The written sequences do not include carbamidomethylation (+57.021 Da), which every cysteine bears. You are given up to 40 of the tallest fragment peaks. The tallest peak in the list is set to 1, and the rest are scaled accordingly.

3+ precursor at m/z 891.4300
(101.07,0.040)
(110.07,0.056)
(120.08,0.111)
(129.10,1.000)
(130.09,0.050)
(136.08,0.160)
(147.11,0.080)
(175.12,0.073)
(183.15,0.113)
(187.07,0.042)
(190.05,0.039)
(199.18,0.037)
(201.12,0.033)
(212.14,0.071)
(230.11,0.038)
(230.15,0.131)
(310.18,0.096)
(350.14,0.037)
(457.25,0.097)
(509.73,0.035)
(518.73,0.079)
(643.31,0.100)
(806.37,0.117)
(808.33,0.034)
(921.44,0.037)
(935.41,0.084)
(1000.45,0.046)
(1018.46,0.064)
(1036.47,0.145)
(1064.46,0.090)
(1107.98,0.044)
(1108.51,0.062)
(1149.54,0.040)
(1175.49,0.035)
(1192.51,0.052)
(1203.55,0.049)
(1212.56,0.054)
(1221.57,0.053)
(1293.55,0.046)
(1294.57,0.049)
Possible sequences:
  (carb)-KPIWTRNPDDITQEEYGEFYK: 0.90
Modifications: carbamylation on the N-terminus; Formula: C121H174N30O39; Calculated mass: 2671.2554 Da; Explained intensity: 64%; Bond coverage: 9 of 20; Precursor neutral mass: 2671.268 Da; Residues the ladder does not order: K1-I11, G17-E18
Peak identities: 101.07 Imm-Q | 120.08 Imm-F | 129.10 y1-18 | 130.09 y1-17 | 136.08 Imm-Y | 147.11 y1 | 310.18 y2 | 350.14 int EYG | 457.25 y3 | 643.31 y5 | 806.37 y6 | 935.41 y7 | 1064.46 y8 | 1108.51 b18^2 | 1175.49 y9-17 | 1192.51 y9 | 1293.55 y10 | 1294.57 y10 M+1

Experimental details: The sample is from Homo sapiens. Recorded for this sample: strain: HUVEC (primary human umbilical vein endothelial cells); material: endothelial cells; treatment: interleukin 1-beta; extract: nuclear protein fraction; method: label-free DDA, Q Exactive. Precursor fragmentation: HCD.